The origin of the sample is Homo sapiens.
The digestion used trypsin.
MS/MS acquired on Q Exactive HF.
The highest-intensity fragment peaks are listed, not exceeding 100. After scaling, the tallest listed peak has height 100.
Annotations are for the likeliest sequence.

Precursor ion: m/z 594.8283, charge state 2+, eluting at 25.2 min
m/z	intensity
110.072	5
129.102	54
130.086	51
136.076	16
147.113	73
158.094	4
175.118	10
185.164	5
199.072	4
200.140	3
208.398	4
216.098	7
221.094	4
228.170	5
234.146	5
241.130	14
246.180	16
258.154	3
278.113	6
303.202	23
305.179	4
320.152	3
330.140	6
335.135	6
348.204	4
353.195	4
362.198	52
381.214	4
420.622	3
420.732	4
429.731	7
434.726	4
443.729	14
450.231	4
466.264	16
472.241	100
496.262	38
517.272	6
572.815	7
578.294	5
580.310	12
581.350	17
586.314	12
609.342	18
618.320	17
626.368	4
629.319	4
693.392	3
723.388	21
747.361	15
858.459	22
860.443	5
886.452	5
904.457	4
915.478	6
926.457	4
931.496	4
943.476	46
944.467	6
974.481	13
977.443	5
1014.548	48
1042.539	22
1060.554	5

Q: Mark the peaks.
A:
  129.102 y1-18
  130.086 y1-17
  147.113 y1
  228.170 b2
  234.146 y2
  420.732 b8-18^2
  429.731 b8^2
  472.241 y9-18^2
  586.314 precursor-17^2
  618.320 y6
  747.361 y7
  858.459 b8
  943.476 y9-18
  944.467 y9-17
  1014.548 a10
  1042.539 b10
  1060.554 y10

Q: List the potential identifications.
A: KVLTEADTPSK [0.98]